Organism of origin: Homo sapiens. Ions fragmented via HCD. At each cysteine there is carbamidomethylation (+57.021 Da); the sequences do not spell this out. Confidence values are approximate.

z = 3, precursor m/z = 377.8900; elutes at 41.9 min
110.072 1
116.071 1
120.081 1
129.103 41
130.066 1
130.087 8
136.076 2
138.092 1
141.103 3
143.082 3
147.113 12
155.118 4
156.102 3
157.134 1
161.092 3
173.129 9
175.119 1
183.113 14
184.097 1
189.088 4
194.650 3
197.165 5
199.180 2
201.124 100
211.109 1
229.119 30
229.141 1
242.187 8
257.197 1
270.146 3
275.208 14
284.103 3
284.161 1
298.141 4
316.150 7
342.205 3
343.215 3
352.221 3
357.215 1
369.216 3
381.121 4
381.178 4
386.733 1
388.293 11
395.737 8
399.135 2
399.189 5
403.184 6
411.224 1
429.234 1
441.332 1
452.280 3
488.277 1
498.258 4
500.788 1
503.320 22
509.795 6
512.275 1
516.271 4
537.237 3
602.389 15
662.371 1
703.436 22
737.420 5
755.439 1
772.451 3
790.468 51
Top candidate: IDLSTVDLKK
Chance of being right: 0.90
Alternative assignments: none in contention
Molecular formula: C50H90N12O17
Calculated mass: 1130.6547 Da
Protein match: Mesencephalic astrocyte-derived neurotrophic factor (MANF, P55145)
Residues: 125-134
Organism: Homo sapiens
Precursor neutral mass: 1130.648 Da
Annotated peaks: 147.113 y1, 275.208 y2, 388.293 y3, 194.650 y3(2+), 503.320 y4, 602.389 y5, 703.436 y6, 352.221 y6(2+), 790.468 y7, 395.737 y7(2+), 452.280 y8(2+), 509.795 y9(2+), 229.119 b2, 342.205 b3, 429.234 b4, 129.103 y1-H2O, 130.087 y1-NH3, 257.197 y2-H2O, 343.215 y6-H2O(2+), 772.451 y7-H2O, 386.733 y7-H2O(2+), 500.788 y9-H2O(2+), 211.109 b2-H2O, 411.224 b4-H2O, 512.275 b5-H2O, 201.124 a2, 161.092 internal-ST-CO, 189.088 internal-ST, 242.187 internal-LK, 298.141 internal-DLS-H2O, 316.150 internal-DLS, 357.215 internal-DLK, 403.184 internal-STVD